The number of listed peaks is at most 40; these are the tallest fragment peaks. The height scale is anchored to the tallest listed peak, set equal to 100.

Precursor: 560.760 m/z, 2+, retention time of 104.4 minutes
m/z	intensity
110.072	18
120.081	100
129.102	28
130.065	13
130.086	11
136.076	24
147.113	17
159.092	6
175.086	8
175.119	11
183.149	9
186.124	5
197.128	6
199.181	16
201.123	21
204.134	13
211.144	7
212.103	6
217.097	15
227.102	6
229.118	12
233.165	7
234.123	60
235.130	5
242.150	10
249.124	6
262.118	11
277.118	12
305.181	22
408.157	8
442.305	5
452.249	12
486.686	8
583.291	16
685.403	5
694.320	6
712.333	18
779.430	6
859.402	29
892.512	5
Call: NFFEMFTGK
Confidence: almost certain, 99%
Formula: C53H73N11O14S
Backbone bonds with an ion: 7 of 8
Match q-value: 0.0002
Source protein: GPI inositol-deacylase (GEV33_009789, A0A8J6HG45)
Protein's organism: Tenebrio molitor
Observed mass: 1119.505 Da
Stretches of unproven order: N1-F2
Labelled peaks: imm(F) 120.08, y1-H2O 129.10, y1-NH3 130.09, y1 147.11, y2-H2O 186.12, y2 204.13, a2 234.12, int FT 249.12, b2 262.12, int FE 277.12, y3 305.18, int FEM 408.16, y4 452.25, y5 583.29, y6-H2O 694.32, y6 712.33, y7 859.40

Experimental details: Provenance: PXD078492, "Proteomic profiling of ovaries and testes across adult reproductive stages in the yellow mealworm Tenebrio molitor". Taxon: Tenebrio molitor. Experimental condition: material: ovary; time: 1 days post-eclosion. Proteolysis was carried out with trypsin. Acquisition: HCD on Q Exactive HF.